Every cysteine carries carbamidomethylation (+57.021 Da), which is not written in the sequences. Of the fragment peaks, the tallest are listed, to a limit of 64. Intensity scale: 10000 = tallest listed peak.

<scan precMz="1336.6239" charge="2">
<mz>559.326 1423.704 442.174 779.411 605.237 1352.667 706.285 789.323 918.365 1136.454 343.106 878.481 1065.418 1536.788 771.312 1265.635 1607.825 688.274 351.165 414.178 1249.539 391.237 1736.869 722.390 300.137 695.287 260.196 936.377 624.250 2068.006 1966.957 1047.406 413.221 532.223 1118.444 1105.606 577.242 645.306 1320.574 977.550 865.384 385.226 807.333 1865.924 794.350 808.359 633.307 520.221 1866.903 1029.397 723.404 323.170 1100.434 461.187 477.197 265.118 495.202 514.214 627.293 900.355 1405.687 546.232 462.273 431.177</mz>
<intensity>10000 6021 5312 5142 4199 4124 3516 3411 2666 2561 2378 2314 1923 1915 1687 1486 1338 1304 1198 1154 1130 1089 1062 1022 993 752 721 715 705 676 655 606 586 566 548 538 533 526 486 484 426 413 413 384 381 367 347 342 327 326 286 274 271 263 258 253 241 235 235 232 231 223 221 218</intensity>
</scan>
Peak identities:
y2 260.196
y3 391.237
y4 462.273
y5 559.326
y6 722.390
y7 779.411
y8 878.481
y9 977.550
y10 1105.606
y11 1265.635
y12 1352.667
y13 1423.704
y14 1536.788
y15 1607.825
y16 1736.869
y17 1865.924
y18 1966.957
y19 2068.006
b3 343.106
b4 442.174
b5 605.237
b6 706.285
b7 807.333
b8 936.377
b9 1065.418
b10 1136.454
b11 1249.539
b12 1320.574
y13-H2O 1405.687
b6-H2O 688.274
b7-H2O 789.323
b8-H2O 918.365
b9-H2O 1047.406
b10-H2O 1118.444
a4 414.178
a5 577.242
internal YT 265.118
internal PAM 300.137
internal PAMI 413.221
internal TEEA 431.177
internal TTEE 461.187
Proposed peptide: (pyro)-QACVYTTEEAIASCQVVGYPAMIK (firm)
Modified residues: cyclisation to pyroglutamate on the N-terminus
Formula: C116H182N28O38S3
Matched intensity: 88%
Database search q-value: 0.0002
Precursor neutral mass: 2671.233 Da

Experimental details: Sample origin: Arabidopsis thaliana. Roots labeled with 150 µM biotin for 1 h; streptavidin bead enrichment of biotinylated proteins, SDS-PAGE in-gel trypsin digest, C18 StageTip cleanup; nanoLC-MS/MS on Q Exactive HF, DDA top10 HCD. Experimental condition: strain: Col-0; material: root; treatment: biotin 150 µM, 1 h; extract: streptavidin pull-down of biotinylated proteins. Enzyme used for proteolysis: trypsin. Spectra were acquired on Q Exactive HF. Fragment peaks have been charge-reduced to 1+ wherever their charge could be determined.